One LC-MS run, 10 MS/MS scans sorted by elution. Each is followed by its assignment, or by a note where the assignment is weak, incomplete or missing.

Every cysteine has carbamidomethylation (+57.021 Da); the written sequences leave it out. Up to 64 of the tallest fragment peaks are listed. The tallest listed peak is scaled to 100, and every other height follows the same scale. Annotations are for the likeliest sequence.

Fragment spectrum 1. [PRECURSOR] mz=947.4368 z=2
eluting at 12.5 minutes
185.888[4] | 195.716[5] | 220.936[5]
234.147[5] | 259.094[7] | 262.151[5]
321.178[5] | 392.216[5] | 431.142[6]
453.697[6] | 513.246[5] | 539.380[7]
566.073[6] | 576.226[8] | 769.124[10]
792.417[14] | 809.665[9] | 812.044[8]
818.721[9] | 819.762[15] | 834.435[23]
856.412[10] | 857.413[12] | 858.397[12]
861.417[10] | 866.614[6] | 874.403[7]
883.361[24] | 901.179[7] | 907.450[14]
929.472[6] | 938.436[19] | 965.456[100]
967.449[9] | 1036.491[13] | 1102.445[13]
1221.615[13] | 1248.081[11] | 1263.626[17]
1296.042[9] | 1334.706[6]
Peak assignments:
* 234.15 = y2
* 321.18 = y3
* 392.22 = y4
* 431.14 = b4
* 792.42 = y8
* 858.40 = b8
* 861.42 = y16²⁺
* 907.45 = y9
* 938.44 = precursor-H2O²⁺
* 1036.49 = y10
* 1102.45 = b10
* 1221.62 = y12
* 1334.71 = y13
Peptide: GDEEELGKEN(deam)NKSAASSK - strong, 95%
Calculated mass: 1892.8599 Da

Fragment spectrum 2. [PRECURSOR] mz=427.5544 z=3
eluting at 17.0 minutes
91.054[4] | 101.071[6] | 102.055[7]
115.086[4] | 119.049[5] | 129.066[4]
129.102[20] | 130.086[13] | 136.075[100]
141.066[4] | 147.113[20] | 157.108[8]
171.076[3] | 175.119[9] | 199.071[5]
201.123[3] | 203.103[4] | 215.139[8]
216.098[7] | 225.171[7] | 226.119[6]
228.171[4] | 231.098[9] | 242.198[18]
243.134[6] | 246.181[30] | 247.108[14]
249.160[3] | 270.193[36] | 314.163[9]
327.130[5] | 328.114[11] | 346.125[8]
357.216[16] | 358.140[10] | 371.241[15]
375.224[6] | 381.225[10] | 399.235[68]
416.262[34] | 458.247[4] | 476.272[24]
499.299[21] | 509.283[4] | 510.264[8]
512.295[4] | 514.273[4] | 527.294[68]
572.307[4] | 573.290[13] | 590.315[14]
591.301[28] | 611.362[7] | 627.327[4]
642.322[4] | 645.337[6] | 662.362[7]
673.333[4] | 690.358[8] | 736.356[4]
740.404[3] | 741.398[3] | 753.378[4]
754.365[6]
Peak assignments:
* 101.07 = imm. Q
* 102.06 = imm. E
* 129.10 = y1-H2O
* 130.09 = y1-NH3
* 136.08 = imm. Y
* 147.11 = y1
* 203.10 = TE-CO internal
* 215.14 = IE-CO internal
* 228.17 = y2-H2O
* 231.10 = TE internal
* 242.20 = a2
* 243.13 = IE internal
* 246.18 = y2
* 270.19 = b2
* 328.11 = N(deam)TE-H2O internal
* 346.13 = N(deam)TE internal
* 357.22 = y3-H2O
* 371.24 = a3
* 375.22 = y3
* 381.23 = b3-H2O
* 399.24 = b3
* 476.27 = y4
* 499.30 = a4
* 509.28 = b4-H2O
* 510.26 = b4-NH3
* 527.29 = b4
* 573.29 = y5-H2O
* 591.30 = y5
* 662.36 = a5
* 673.33 = b5-NH3
* 690.36 = b5
* 736.36 = y6-H2O
* 754.37 = y6
Peptide: RIEQYN(deam)TEVK - very strong, 98%
Calculated mass: 1279.6408 Da

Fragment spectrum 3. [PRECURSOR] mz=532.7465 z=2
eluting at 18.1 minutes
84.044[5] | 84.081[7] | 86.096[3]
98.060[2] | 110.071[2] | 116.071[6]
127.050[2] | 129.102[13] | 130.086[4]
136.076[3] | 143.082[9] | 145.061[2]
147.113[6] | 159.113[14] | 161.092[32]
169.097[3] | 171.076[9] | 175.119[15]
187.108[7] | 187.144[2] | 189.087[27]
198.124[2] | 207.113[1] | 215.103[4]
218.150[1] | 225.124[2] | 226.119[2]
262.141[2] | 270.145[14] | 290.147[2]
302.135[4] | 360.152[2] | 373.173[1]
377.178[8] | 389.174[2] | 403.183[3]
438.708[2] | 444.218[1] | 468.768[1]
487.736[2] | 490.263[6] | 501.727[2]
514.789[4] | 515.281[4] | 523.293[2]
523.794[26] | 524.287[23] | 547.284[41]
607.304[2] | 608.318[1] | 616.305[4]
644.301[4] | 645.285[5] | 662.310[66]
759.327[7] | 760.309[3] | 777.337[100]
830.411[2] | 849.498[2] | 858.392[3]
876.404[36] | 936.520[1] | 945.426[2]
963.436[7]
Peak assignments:
* 86.10 = imm. L/I
* 159.11 = SV-CO internal
* 161.09 = a2
* 169.10 = SV-H2O internal
* 171.08 = b2-H2O
* 175.12 = y1
* 187.11 = SV internal
* 189.09 = b2
* 215.10 = VD internal
* 270.15 = b3-H2O
* 290.15 = y2
* 302.14 = SVD internal
* 360.15 = y3-NH3
* 373.17 = N(deam)GLS internal
* 377.18 = y3
* 389.17 = y7²⁺
* 403.18 = b4
* 438.71 = y8²⁺
* 490.26 = y4
* 547.28 = y5
* 644.30 = y6-H2O
* 645.29 = y6-NH3
* 662.31 = y6
* 759.33 = y7-H2O
* 760.31 = y7-NH3
* 777.34 = y7
* 858.39 = y8-H2O
* 876.40 = y8
* 945.43 = y9-H2O
* 963.44 = y9
Peptide: TSVDN(deam)GLSDR - very strong, 99%
Calculated mass: 1063.4782 Da

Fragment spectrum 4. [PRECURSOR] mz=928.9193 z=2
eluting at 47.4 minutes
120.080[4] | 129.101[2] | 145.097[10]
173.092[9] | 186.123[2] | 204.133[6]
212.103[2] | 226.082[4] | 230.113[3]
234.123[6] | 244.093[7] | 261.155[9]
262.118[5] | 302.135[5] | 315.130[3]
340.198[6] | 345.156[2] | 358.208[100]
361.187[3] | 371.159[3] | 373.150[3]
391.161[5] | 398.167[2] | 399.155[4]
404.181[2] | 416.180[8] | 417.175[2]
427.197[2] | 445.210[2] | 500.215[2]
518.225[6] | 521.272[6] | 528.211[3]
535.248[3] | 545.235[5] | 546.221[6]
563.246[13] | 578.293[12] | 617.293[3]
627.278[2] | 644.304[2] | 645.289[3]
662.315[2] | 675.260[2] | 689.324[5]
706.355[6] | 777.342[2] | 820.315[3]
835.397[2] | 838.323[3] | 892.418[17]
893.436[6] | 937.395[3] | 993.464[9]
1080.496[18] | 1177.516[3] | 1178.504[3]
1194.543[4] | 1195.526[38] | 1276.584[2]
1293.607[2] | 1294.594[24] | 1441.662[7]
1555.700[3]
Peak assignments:
* 120.08 = imm. F
* 129.10 = y1-H2O
* 145.10 = a2
* 173.09 = b2
* 186.12 = y2-H2O
* 204.13 = y2
* 212.10 = PGG internal
* 226.08 = EN-H2O internal
* 234.12 = NF-CO internal
* 244.09 = EN internal
* 261.16 = y3
* 262.12 = NF internal
* 302.14 = b3
* 315.13 = AEN internal
* 340.20 = y4-H2O
* 358.21 = y4
* 361.19 = NFV internal
* 373.15 = ENF-H2O internal
* 391.16 = ENF internal
* 398.17 = b4-H2O
* 399.16 = b4-NH3
* 416.18 = b4
* 521.27 = y5
* 535.25 = a5
* 545.24 = b5-H2O
* 546.22 = b5-NH3
* 563.25 = b5
* 578.29 = y6
* 644.30 = b6-H2O
* 645.29 = b6-NH3
* 662.32 = b6
* 689.32 = y7-NH3
* 706.36 = y7
* 777.34 = b7
* 835.40 = y8
* 892.42 = y9
* 993.46 = y10
* 1080.50 = y11
* 1177.52 = y12-H2O
* 1178.50 = y12-NH3
* 1195.53 = y12
* 1276.58 = y13-H2O
* 1294.59 = y13
* 1441.66 = y14
* 1555.70 = y15
Peptide: TAENFVN(deam)STGEQGYPGGK - very strong, 99%
Calculated mass: 1855.8224 Da

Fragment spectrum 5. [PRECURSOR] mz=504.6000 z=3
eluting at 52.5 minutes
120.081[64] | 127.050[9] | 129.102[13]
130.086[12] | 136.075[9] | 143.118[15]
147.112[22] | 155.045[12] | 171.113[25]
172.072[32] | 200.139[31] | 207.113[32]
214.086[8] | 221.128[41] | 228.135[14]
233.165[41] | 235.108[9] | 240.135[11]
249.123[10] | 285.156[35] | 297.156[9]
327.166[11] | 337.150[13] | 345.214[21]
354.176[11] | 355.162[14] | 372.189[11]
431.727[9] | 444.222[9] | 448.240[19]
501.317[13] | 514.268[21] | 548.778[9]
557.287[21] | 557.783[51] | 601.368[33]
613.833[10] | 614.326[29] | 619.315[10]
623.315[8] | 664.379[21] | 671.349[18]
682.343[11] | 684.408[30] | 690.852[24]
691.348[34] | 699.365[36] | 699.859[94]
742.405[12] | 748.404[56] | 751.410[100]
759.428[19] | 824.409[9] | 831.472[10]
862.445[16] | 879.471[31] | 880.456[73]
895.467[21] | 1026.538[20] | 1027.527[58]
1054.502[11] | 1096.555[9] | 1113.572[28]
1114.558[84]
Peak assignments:
* 120.08 = imm. F
* 129.10 = y1-H2O
* 130.09 = y1-NH3
* 136.08 = imm. Y
* 143.12 = a2
* 147.11 = y1
* 171.11 = b2
* 172.07 = GN internal
* 200.14 = NL-CO internal
* 207.11 = SF-CO internal
* 228.14 = NL internal
* 235.11 = SF internal
* 285.16 = b3
* 345.21 = y3
* 372.19 = GNLS internal
* 431.73 = y7-H2O²⁺
* 501.32 = y4
* 514.27 = y8²⁺
* 548.78 = y9-H2O²⁺
* 557.78 = y9²⁺
* 614.33 = y10²⁺
* 664.38 = y5
* 671.35 = y11²⁺
* 690.85 = y12-H2O²⁺
* 691.35 = y12-NH3²⁺
* 699.86 = y12²⁺
* 751.41 = y6
* 862.45 = y7-H2O
* 880.46 = y7
* 1027.53 = y8
* 1096.56 = y9-H2O
* 1114.56 = y9
Peptide: IGNLSFQ(deam)SYRPTK - very strong, 98%
Calculated mass: 1510.7780 Da

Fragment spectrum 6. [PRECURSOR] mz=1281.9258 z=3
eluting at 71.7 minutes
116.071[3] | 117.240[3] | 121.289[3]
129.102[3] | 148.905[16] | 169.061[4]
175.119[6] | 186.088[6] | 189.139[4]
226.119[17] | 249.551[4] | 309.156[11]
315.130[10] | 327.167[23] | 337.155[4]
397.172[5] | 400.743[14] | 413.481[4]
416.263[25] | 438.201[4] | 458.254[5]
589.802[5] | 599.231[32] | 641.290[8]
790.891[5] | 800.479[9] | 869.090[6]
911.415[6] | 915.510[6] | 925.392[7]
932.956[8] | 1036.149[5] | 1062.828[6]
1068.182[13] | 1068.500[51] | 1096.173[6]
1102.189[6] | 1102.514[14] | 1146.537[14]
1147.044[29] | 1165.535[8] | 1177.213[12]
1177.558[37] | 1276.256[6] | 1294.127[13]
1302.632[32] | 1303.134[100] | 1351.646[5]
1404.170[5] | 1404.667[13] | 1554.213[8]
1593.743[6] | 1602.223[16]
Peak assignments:
* 169.06 = b2-NH3
* 175.12 = y1
* 186.09 = b2
* 309.16 = PQT-H2O internal
* 315.13 = b3
* 327.17 = PQT internal
* 397.17 = PPSD internal
* 400.74 = y6²⁺
* 416.26 = y3
* 458.25 = y7²⁺
* 599.23 = PPSDSD internal
* 641.29 = b6
* 800.48 = y6
* 915.51 = y7
* 932.96 = y16²⁺
* 1146.54 = y20²⁺
* 1147.04 = y20²⁺ iso1
* 1294.13 = y23-NH3²⁺
* 1302.63 = y23²⁺
* 1303.13 = y23²⁺ iso1
* 1351.65 = y24-NH3²⁺
Peptide: ANEPQTPPSDSDPSKPNSEITATGEDFDDRIDQLR picked at isotope +1 - moderate, 80% / ANEPQTPPSDSDPSKPN(deam)SEITATGEDFDDRIDQLR - very weak, 10%
The extra dalton could be deamidation or an isotope peak.

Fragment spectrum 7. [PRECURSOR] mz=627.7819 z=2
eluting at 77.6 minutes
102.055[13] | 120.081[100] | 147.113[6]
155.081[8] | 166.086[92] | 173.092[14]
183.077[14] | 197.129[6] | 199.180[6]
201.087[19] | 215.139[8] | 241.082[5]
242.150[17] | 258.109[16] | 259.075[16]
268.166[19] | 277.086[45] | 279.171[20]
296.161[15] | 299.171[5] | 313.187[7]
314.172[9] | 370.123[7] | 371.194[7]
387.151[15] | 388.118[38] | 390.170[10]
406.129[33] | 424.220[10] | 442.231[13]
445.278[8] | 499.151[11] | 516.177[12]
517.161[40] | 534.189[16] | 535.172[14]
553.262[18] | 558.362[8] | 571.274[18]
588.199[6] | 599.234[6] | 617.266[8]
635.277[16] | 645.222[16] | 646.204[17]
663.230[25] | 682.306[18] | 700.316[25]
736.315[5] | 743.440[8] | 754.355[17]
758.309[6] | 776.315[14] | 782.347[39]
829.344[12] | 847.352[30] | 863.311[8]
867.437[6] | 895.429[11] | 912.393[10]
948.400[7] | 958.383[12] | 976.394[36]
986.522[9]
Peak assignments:
* 102.06 = a1
* 120.08 = imm. F
* 166.09 = y1
* 173.09 = a2
* 183.08 = b2-H2O
* 201.09 = b2
* 242.15 = IQ internal
* 258.11 = QE internal
* 277.09 = Q(deam)M(ox) internal
* 279.17 = y2
* 296.16 = b3-H2O
* 313.19 = AIQ internal
* 314.17 = b3
* 371.19 = IQE internal
* 387.15 = QEQ(deam) internal
* 388.12 = EQ(deam)M(ox)-H2O internal
* 390.17 = M(ox)EL internal
* 406.13 = EQ(deam)M(ox) internal
* 424.22 = b4-H2O
* 442.23 = b4
* 534.19 = QEQ(deam)M(ox) internal
* 535.17 = EQ(deam)M(ox)E internal
* 553.26 = b5-H2O
* 571.27 = b5
* 682.31 = b6-H2O
* 700.32 = b6
* 829.34 = b7-H2O
* 847.35 = b7
* 912.39 = b8-CH4SO
* 948.40 = a8
* 958.38 = b8-H2O
* 976.39 = b8
Peptide: EAIQEQ(deam)M(ox)ELF - very strong, 99%
Calculated mass: 1253.5486 Da

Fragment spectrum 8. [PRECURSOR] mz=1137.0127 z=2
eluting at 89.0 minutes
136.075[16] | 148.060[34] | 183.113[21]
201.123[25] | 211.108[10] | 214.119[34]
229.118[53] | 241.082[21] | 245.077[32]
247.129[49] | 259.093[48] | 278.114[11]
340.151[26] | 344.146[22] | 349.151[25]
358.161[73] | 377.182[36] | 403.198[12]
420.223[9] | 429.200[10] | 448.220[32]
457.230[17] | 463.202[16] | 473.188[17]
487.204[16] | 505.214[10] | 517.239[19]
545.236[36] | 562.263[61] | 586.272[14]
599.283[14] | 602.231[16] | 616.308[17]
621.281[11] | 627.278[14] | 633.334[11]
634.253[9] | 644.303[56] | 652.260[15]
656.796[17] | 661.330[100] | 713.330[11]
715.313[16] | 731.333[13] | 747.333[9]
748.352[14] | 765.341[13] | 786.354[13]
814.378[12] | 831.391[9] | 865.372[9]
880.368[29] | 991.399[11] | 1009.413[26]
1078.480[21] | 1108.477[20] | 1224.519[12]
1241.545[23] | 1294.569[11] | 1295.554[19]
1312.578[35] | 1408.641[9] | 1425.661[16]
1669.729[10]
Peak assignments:
* 136.08 = imm. Y
* 148.06 = y1
* 214.12 = b2
* 229.12 = y2-H2O
* 241.08 = EE-H2O internal
* 245.08 = DE internal
* 247.13 = y2
* 259.09 = EE internal
* 278.11 = NY internal
* 344.15 = DEV internal
* 349.15 = NYA internal
* 358.16 = y3-H2O
* 377.18 = b3
* 420.22 = a4
* 429.20 = ALDE internal
* 448.22 = b4
* 457.23 = LDEV internal
* 473.19 = DEVE internal
* 487.20 = y4-H2O
* 505.21 = y4
* 545.24 = b5-NH3
* 562.26 = b5
* 586.27 = y5-H2O
* 633.33 = a6
* 644.30 = b6-NH3
* 661.33 = b6
* 715.31 = y6-H2O
* 731.33 = b7-NH3
* 1078.48 = b10
* 1224.52 = b11-NH3
* 1241.55 = b11
* 1294.57 = b12-H2O
* 1295.55 = b12-NH3
* 1312.58 = b12
* 1408.64 = b13-NH3
* 1425.66 = b13
* 1669.73 = b15
Peptide: VNYANVSTN(deam)NYALDEVEEVE - moderate, 65% / VNYANVSTNN(deam)YALDEVEEVE - very weak, 30%
Positional isomers that this scan does not fully resolve.

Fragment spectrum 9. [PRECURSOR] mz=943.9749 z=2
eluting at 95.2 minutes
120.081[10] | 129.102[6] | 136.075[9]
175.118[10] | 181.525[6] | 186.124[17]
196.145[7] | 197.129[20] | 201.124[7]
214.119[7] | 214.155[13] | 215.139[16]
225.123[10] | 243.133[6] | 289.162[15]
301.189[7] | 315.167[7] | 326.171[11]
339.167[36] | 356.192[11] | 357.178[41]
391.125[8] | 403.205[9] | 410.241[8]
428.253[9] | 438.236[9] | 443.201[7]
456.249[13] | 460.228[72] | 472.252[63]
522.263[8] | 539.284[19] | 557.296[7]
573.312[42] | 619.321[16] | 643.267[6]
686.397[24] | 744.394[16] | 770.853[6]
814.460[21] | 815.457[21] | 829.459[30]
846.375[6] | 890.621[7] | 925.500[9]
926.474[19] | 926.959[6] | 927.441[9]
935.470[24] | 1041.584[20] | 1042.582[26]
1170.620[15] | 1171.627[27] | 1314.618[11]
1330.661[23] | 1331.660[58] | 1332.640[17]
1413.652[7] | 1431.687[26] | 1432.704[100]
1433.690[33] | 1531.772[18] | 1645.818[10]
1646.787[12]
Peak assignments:
* 175.12 = y1
* 186.12 = NV-CO internal
* 201.12 = VT internal
* 214.12 = NV internal
* 215.14 = a2
* 225.12 = b2-H2O
* 243.13 = b2
* 289.16 = y2
* 315.17 = NVT internal
* 339.17 = b3-H2O
* 356.19 = VQQ internal
* 357.18 = b3
* 403.21 = y3
* 428.25 = a4
* 438.24 = b4-H2O
* 443.20 = y4-NH3
* 456.25 = b4
* 460.23 = y4
* 539.28 = b5-H2O
* 557.30 = b5
* 573.31 = y5
* 686.40 = y6
* 814.46 = y7
* 815.46 = y7 iso1
* 846.38 = b7
* 925.50 = y8-NH3
* 927.44 = b8-H2O
* 935.47 = precursor-NH3²⁺
* 1041.58 = y9
* 1042.58 = y9 iso1
* 1170.62 = y10
* 1314.62 = b11
* 1330.66 = y11
* 1431.69 = y12
Peptide: Q(deam)INVTCEVQQLLGNNR - strong, 95%
Calculated mass: 1885.9316 Da

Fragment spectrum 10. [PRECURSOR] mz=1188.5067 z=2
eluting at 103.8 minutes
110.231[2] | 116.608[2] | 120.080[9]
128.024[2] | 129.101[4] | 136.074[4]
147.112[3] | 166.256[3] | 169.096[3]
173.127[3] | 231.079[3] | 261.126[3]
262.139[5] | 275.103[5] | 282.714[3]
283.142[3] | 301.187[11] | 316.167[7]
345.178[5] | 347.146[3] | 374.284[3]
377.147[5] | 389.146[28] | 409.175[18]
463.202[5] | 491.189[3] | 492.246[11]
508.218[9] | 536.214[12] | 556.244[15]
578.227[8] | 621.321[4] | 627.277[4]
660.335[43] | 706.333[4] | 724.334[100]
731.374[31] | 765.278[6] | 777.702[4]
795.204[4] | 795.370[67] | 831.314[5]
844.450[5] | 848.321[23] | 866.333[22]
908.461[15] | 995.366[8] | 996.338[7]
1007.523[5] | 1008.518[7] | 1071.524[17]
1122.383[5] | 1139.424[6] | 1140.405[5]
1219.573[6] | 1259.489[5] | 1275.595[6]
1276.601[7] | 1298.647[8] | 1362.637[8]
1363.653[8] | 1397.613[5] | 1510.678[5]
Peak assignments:
* 120.08 = imm. F
* 129.10 = y1-H2O
* 136.07 = imm. Y
* 147.11 = y1
* 169.10 = AP internal
* 262.14 = y2
* 275.10 = b2-NH3
* 316.17 = PAF internal
* 345.18 = y3-CH4SO
* 377.15 = NFD internal
* 389.15 = b3-NH3
* 409.18 = y3
* 463.20 = PAFM(ox) internal
* 491.19 = NFDN internal
* 492.25 = y4-CH4SO
* 536.21 = b4-NH3
* 556.24 = y4
* 578.23 = PAFM(ox)D internal
* 627.28 = y5
* 660.34 = y6-CH4SO
* 706.33 = y6-H2O
* 724.33 = y6
* 731.37 = y7-CH4SO
* 765.28 = b6-NH3
* 795.37 = y7
* 866.33 = b7-NH3
* 908.46 = y8
* 1007.52 = y9-CH4SO
* 1008.52 = y9-CH4SO iso1
* 1071.52 = y9
* 1275.60 = y11
* 1276.60 = y11 iso1
* 1298.65 = y12-CH4SO
* 1362.64 = y12
Peptide: QYNFDNTMSGFYIAPAFM(ox)DK - strong, 90%
Calculated mass: 2375.0239 Da

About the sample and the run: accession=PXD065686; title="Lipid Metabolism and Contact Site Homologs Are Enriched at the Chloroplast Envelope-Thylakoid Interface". The sample analysed here came from Lathyrus oleraceus. Pea chloroplasts were lysed, and membranes were separated on discontinuous then continuous sucrose gradients. Fractions were TCA-precipitated, gel-loaded and digested in-gel with trypsin. Peptides were run by nano-LC-MS/MS on a CSH C18 column with an Orbitrap Eclipse and searched with Mascot. Sample details: material: chloroplast membrane fraction; extract: sucrose gradient membrane fraction, in-gel tryptic digest. Proteolytic enzyme: trypsin. Instrument for these spectra: Orbitrap Eclipse.